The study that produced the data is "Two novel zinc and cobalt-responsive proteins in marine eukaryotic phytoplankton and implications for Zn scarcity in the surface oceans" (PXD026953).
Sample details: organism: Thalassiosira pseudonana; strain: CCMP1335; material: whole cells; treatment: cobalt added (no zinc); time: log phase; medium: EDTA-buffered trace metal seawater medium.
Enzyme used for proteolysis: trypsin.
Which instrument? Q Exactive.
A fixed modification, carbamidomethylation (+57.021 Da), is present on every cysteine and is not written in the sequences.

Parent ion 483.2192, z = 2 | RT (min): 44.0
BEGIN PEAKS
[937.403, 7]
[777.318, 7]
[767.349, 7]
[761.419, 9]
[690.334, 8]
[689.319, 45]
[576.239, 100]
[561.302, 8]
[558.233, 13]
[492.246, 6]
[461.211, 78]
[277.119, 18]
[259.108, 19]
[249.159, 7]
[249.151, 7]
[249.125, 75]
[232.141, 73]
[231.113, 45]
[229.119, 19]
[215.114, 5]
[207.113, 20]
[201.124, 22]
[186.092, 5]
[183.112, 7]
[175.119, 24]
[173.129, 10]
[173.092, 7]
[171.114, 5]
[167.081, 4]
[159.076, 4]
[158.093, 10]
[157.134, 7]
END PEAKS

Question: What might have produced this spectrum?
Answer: EFLDGGDGR
Estimated probability: 0.99
Also possible: none in contention

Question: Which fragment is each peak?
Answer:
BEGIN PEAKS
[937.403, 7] unknown
[777.318, 7] unknown
[767.349, 7] unknown
[761.419, 9] unknown
[690.334, 8] unknown
[689.319, 45] y7
[576.239, 100] y6
[561.302, 8] unknown
[558.233, 13] y6-H2O
[492.246, 6] unknown
[461.211, 78] y5
[277.119, 18] b2
[259.108, 19] b2-H2O
[249.159, 7] unknown
[249.151, 7] unknown
[249.125, 75] a2
[232.141, 73] y2
[231.113, 45] unknown
[229.119, 19] internal LD
[215.114, 5] y2-NH3
[207.113, 20] unknown
[201.124, 22] internal LD-CO
[186.092, 5] unknown
[183.112, 7] unknown
[175.119, 24] y1
[173.129, 10] unknown
[173.092, 7] unknown
[171.114, 5] unknown
[167.081, 4] unknown
[159.076, 4] unknown
[158.093, 10] y1-NH3
[157.134, 7] unknown
END PEAKS

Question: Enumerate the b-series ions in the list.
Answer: b2.